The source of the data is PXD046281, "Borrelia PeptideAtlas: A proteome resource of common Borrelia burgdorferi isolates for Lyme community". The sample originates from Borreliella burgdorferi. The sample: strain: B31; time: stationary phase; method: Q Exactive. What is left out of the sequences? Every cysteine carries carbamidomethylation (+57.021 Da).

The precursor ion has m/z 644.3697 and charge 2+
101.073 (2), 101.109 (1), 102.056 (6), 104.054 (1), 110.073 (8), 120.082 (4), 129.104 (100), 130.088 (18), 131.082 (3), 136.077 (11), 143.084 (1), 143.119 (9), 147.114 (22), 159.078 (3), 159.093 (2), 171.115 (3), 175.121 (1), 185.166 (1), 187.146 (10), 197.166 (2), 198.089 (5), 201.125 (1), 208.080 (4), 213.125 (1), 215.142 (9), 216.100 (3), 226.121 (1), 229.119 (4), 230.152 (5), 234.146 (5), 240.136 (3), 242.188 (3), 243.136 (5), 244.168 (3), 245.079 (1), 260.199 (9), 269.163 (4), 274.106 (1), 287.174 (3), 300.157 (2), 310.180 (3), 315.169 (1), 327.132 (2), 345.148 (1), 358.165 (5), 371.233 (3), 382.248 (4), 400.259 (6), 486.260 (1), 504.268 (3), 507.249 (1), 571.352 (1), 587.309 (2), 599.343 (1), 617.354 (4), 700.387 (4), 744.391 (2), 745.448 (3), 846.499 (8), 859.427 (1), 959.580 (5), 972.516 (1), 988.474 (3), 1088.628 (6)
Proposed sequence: [+42.0106]-TGQTKIIN[+0.9840]EIK - high, 99%
Modified residues: acetylation on the N-terminus and deamidation on N8
Elemental formula: C56H98N14O20
Calculated mass: 1286.7082 Da
Observed mass: 1286.725 Da
Fragment matches: 129.104: y1-H2O, 147.114: y1, 130.088: y1-NH3, 260.199: y2, 102.056: imm E, 959.580: y8, 617.354: y5, 504.268: y4, 371.233: y3-H2O, 242.188: y2-H2O, 101.073: imm Q, 486.260: y4-H2O, 101.109: imm K, 599.343: y5-H2O